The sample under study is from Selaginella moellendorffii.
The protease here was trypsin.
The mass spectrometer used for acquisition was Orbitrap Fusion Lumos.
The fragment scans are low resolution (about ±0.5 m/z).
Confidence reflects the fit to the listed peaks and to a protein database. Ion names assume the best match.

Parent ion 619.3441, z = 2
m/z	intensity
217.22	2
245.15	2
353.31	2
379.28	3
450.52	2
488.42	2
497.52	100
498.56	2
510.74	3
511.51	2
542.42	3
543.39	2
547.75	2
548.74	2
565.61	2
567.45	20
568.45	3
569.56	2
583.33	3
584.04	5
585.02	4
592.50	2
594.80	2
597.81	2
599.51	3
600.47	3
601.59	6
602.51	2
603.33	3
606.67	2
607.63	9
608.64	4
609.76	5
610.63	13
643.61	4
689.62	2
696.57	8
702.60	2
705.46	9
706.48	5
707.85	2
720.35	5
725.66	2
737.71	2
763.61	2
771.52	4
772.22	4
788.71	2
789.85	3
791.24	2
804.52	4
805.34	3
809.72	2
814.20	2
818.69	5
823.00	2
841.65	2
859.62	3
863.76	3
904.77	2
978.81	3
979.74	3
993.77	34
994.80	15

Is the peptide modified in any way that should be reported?
None to report.

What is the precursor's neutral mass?
(m/z − 1.00728) × 2 = 1236.674 Da.

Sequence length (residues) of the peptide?
11 residues.

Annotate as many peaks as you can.
a2 at 217.22, b2 at 245.15, y3 at 379.28, y9++ at 497.52, b5 at 542.42, precursor-H2O++ at 610.63, y6 at 696.57, b7 at 788.71, b8 at 859.62, y9 at 993.77, y9 iso1 at 994.80

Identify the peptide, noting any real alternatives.
LMPSIFVAFGR (confidence 95%)

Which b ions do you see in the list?
b2, b5, b7 and b8.

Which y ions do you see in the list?
y3, y6 and y9.

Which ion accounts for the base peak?
m/z 497.52 = y9++; the last 9 residues (PSIFVAFGR), charge 2+.